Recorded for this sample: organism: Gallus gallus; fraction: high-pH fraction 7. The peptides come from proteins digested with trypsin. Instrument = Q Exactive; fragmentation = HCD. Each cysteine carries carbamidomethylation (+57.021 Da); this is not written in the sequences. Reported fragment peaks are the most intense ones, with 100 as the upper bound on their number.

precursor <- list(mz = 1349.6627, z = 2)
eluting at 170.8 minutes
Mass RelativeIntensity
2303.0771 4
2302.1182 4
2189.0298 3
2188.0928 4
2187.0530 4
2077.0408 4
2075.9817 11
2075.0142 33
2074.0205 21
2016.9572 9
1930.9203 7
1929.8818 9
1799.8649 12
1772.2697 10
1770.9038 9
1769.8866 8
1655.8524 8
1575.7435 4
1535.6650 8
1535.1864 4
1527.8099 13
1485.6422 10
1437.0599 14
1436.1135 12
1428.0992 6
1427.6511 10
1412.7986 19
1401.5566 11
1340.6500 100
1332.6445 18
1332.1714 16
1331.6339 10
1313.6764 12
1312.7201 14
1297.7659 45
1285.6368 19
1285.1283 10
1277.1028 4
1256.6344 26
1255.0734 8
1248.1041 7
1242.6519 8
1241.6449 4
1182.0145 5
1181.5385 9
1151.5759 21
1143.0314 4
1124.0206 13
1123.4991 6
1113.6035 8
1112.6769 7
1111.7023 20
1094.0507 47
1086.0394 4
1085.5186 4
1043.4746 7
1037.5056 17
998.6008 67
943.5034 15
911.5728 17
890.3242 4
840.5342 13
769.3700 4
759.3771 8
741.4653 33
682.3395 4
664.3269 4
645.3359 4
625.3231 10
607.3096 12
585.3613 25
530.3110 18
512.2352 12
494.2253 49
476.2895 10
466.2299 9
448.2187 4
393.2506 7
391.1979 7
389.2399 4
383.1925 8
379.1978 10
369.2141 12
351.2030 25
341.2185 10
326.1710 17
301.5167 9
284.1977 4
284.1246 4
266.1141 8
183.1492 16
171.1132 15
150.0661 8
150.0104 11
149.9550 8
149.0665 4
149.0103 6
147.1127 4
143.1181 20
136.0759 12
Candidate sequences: {"EGPIDLGSCNQDDWISAVRPVIEK": "almost certain, 99%"}
Modifications: only the fixed ones; Chemical formula: C116H184N32O40S; Calculated mass: 2697.3068 Da; Error: +1.5 ppm; Share of listed intensity explained: 62%; Observed mass: 2697.311 Da; Stretches of unproven order: P20-V21, I22-E23
Assignments:
  143.12 int. LG-28
  147.11 y_1
  171.11 int. LG
  266.11 b_3-18
  284.12 b_3
  326.17 int. PID
  379.20 b_4-18
  383.19 int. GPID
  389.24 y_3
  494.23 b_5-18
  512.24 b_5
  585.36 y_5
  607.31 b_6-18
  625.32 b_6
  664.33 b_7-18
  682.34 b_7
  741.47 y_6
  769.37 b_8
  840.53 y_7
  911.57 y_8
  998.60 y_9
  1037.51 y_18(2+)
  1085.52 y_19-17(2+)
  1094.05 y_19(2+)
  1111.70 y_10
  1143.03 y_20-17(2+)
  1151.58 y_20(2+)
  1248.10 y_22-17(2+)
  1256.63 y_22(2+)
  1285.13 y_23(2+)
  1285.64 y_23(2+) isotope
  1297.77 y_11
  1340.65 prec-18(2+)
  1401.56 b_13
  1412.80 y_12
  1527.81 y_13
  1655.85 y_14
  1769.89 y_15
  1770.90 y_15 isotope
  2016.96 y_17
  2074.02 y_18
  2075.01 y_18 isotope
  2187.05 y_19
  2302.12 y_20